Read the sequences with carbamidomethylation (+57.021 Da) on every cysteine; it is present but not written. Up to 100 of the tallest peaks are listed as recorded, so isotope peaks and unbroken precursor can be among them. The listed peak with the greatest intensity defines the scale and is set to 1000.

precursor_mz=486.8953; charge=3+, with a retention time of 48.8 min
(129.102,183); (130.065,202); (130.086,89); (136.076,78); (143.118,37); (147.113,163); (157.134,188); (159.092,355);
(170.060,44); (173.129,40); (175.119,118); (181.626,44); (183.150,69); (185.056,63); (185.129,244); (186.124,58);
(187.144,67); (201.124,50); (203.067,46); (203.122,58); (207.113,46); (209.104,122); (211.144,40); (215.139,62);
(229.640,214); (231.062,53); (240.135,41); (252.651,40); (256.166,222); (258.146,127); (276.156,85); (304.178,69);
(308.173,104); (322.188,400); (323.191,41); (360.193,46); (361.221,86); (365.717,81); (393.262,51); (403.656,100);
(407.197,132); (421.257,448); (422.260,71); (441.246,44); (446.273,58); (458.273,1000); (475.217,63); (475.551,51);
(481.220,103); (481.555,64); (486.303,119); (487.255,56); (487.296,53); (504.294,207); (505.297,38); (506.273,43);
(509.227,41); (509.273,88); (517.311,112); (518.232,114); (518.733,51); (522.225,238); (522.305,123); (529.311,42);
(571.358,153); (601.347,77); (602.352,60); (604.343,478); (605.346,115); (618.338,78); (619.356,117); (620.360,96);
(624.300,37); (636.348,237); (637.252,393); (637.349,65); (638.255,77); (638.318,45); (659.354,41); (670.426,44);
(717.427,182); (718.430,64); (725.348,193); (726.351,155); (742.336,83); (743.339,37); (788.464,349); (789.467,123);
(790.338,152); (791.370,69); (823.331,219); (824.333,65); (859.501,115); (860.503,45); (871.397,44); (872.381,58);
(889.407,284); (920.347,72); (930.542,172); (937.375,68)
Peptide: HGIITNWDDMEK (firm, 99%)
Modified residues: none | Molecular formula: C63H95N17O21S | Explained intensity: 34% | Backbone bonds with an ion: 9 of 11 | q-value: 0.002 | Measured neutral mass: 1457.664 Da | Specificity: one end was not made by the enzyme
Fragment annotation: 421.257 is b4, 637.252 is y5, 159.092 is imm. W, 522.225 is y4, 636.348 is b6, 823.331 is y6, 504.294 is b5-18, 129.102 is y1-18, 147.113 is y1, 407.197 is y3, 258.146 is y2-18, 522.305 is b5, 518.232 is b9-17(2+), 308.173 is b3, 481.220 is parent-17(3+), 403.656 is y6-17(2+), 130.086 is y1-17, 276.156 is y2, 618.338 is b6-18, 638.255 is y5 isotope, 920.347 is y7-17, 422.260 is b4 isotope, 937.375 is y7, 824.333 is y6 isotope, 637.349 is b6 isotope, 481.555 is parent-17(3+) isotope, 518.733 is b9-17(2+) isotope, 393.262 is a4, 252.651 is b5-18(2+), 505.297 is b5-18 isotope

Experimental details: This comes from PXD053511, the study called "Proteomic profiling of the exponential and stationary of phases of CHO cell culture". Source organism: Cricetulus griseus. The enzyme used for digestion was trypsin. Tandem mass spectra were obtained on Orbitrap Eclipse by means of HCD fragmentation.